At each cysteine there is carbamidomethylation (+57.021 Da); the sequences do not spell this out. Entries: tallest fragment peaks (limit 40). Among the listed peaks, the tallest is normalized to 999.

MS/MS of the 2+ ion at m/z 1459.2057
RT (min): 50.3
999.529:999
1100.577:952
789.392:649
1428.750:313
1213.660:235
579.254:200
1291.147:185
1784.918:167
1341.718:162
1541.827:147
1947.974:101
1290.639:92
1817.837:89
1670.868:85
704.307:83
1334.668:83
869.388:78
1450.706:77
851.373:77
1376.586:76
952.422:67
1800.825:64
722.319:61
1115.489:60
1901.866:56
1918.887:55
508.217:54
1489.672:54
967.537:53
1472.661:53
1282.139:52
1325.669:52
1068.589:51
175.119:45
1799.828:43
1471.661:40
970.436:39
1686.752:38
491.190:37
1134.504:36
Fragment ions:
- y1, 175.119
- y3, 508.217
- y4, 579.254
- y6, 789.392
- y8, 999.529
- y9, 1100.577
- y10, 1213.660
- y11, 1341.718
- y12, 1428.750
- y13, 1541.827
- y14, 1670.868
- y15, 1784.918
- y16, 1947.974
- y21^2, 1290.639
- b6, 722.319
- b7, 869.388
- b8, 970.436
- b11, 1376.586
- b12, 1489.672
- b15, 1817.837
- b16, 1918.887
- y3-NH3, 491.190
- y21-NH3^2, 1282.139
- y22-NH3^2, 1325.669
- b6-H2O, 704.307
- b7-H2O, 851.373
- b8-H2O, 952.422
- b9-H2O, 1115.489
- b12-H2O, 1471.661
- b12-NH3, 1472.661
- b14-H2O, 1686.752
- b15-H2O, 1799.828
- b15-NH3, 1800.825
- b16-NH3, 1901.866
- p-NH3^2, 1450.706
- y21^2+i, 1291.147
Rank 1: SYSPTWFTYNELSQITPLPIAW(diox)DR (90%)
Molecular formula: C136H193N31O41
Calculated monoisotopic mass: 2916.3970 Da
Intensity explained: 96%
Protein match: Periplasmic oligopeptide-binding protein (oppA, A0A0D8FXN5)
Residues: 191-214
Taxon: Ferrimicrobium acidiphilum
Neutral mass: 2916.397 Da
Order not shown by the fragments: S1-S3, P4-W6, P17-L18, P19-I20, W22-D23

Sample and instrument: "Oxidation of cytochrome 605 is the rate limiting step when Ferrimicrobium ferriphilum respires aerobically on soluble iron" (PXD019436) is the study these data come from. Source organism: Ferrimicrobium acidiphilum DSM 19497. Recorded for this sample: strain: DSM 19497; material: cells. Proteins were digested with trypsin. The instrument in this experiment was Orbitrap Fusion; ions were fragmented by HCD.